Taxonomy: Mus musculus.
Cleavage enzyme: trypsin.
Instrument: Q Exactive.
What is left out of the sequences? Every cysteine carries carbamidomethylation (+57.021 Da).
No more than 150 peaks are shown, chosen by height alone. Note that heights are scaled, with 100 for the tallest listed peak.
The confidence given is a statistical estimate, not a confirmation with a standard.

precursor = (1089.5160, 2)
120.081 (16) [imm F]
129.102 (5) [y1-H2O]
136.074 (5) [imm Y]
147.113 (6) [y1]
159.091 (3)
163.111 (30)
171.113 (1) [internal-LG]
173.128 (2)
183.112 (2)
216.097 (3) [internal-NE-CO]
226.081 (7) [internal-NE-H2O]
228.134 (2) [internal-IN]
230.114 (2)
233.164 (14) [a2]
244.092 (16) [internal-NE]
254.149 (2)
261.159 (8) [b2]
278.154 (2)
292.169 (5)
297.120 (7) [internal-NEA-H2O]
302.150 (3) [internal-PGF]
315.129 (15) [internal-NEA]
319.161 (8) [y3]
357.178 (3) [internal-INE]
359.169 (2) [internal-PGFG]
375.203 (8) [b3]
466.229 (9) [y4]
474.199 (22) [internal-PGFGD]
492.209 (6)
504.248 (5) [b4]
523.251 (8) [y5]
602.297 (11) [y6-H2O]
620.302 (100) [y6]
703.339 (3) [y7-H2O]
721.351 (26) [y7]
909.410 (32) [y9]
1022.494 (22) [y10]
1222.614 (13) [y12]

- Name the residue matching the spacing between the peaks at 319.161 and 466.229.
  The gap amounts to 147.068; the matching residue is phenylalanine (F) at residue mass 147.068.

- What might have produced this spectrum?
  FINEASYMSILGMTPGFGDK, near certain